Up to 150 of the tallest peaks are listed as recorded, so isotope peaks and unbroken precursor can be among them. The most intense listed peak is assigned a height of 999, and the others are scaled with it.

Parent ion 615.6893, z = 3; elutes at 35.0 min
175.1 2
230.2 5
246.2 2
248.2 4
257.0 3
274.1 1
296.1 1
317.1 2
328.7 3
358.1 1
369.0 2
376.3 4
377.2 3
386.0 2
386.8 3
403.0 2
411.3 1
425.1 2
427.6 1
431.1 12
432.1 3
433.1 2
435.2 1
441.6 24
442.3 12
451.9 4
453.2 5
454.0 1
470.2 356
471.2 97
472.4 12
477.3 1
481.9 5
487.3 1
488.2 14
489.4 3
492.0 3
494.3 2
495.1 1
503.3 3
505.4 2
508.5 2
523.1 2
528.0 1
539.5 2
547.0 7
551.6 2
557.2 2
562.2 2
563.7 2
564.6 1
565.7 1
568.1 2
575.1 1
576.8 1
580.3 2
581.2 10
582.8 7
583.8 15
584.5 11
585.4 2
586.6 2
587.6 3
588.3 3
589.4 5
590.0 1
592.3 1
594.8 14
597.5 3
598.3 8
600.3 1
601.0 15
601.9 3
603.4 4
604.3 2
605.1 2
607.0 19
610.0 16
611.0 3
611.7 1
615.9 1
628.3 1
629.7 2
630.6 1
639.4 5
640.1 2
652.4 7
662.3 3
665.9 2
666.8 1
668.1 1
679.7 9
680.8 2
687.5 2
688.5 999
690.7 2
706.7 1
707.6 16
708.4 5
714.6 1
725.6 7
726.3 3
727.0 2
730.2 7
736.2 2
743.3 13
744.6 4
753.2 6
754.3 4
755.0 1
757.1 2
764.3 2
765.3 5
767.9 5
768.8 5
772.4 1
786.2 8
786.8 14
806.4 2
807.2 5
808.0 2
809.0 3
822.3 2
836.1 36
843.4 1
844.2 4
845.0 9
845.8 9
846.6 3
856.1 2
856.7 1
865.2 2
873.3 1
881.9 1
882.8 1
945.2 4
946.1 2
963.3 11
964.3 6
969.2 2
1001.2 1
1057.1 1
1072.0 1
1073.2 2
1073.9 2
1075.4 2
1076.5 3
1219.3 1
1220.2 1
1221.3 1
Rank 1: [TMT6plex]-SNPPTRPLPADPVVR
Estimated confidence: 90%
Alternatives: none
Modifications: a TMT 6/10/11-plex tag on the N-terminus; Precursor mass error: -0.6 ppm; Matched intensity: 73%; Backbone bonds with an ion: 3 of 14; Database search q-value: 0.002; From protein: Disintegrin and metalloproteinase domain-containing protein 15 (Adam15, O88839); Location: 792-806
Annotated peaks: 441.6 [b6++] | 470.2 [y4+] | 471.2 [y4+ M+1] | 688.5 [b11++] | 836.1 [b14++]

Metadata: Sampled organism(s): Mus musculus. The study asks how loss of sacsin, the protein mutated in the inherited cerebellar ataxia ARSACS, causes cellular deficits. Sacsin knockout and wild type human SH-SY5Y cells and mouse primary cortical neurons were profiled by proteome, phosphoproteome, kinome and surfaceome analyses. The single run here is a TMT-multiplexed primary neuron proteome search result that combines both genotypes. Proteins were cut into peptides with trypsin. Fragmented using CID. Fragment masses are of low resolution, good to about 0.5 m/z.